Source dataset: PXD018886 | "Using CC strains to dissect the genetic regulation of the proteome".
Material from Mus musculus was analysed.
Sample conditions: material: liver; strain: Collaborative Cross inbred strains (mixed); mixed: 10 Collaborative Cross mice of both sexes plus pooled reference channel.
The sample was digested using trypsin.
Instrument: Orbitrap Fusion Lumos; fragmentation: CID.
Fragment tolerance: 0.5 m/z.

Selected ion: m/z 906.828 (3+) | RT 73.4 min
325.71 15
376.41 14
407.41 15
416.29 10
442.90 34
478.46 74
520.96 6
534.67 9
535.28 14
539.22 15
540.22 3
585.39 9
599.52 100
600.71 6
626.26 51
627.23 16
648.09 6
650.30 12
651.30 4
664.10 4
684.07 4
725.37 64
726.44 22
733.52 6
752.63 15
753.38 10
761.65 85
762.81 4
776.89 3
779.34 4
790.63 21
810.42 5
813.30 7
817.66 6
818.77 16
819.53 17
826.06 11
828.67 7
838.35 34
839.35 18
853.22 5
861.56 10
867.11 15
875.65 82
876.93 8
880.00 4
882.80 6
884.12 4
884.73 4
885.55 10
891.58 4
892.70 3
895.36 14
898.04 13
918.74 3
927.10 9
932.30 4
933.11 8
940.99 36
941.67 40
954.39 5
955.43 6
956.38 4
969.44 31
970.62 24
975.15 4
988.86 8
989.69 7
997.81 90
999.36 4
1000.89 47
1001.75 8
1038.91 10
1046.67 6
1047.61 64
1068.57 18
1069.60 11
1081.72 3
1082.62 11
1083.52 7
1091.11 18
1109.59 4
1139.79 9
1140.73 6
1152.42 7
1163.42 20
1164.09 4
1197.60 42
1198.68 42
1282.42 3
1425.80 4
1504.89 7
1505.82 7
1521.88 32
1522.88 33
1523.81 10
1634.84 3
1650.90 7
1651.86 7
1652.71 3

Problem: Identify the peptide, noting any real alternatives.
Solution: (tmt)-SVPHYAAIEPNGNGLMIVSYK(tmt)
How sure: 99%

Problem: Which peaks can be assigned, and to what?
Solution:
  325.71 b4 2+
  376.41 y1
  407.41 b5 2+
  416.29 b2
  442.90 b6 2+
  478.46 b7 2+
  535.28 b8 2+
  539.22 y2
  540.22 y2 isotope
  599.52 b9 2+
  626.26 y3
  627.23 y3 isotope
  648.09 b10 2+
  650.30 b4
  651.30 b4 isotope
  725.37 y4
  726.44 y4 isotope
  733.52 b12 2+
  761.65 y12 2+
  790.63 b13 2+
  813.30 b5
  818.77 b14 2+
  826.06 y13 2+
  838.35 y5
  839.35 y5 isotope
  875.65 b15 2+
  940.99 b16 2+
  955.43 b7
  956.38 b7 isotope
  969.44 y6
  970.62 y6 isotope
  997.81 b17 2+
  1068.57 b8
  1069.60 b8 isotope
  1082.62 y7
  1083.52 y7 isotope
  1139.79 y8
  1140.73 y8 isotope
  1197.60 b9
  1521.88 y12
  1522.88 y12 isotope
  1650.90 y13
  1651.86 y13 isotope

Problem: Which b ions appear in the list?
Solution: b2, b4, b5, b6, b7, b8, b9, b10, b12, b13, b14, b15, b16 and b17.

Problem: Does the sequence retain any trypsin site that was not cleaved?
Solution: None were missed.

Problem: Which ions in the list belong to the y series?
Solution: y1, y2, y3, y4, y5, y6, y7, y8, y12 and y13.

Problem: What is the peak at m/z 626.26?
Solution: The ion y3 gives the peak at m/z 626.26; it corresponds to the last 3 residues (SYK), charge 1+.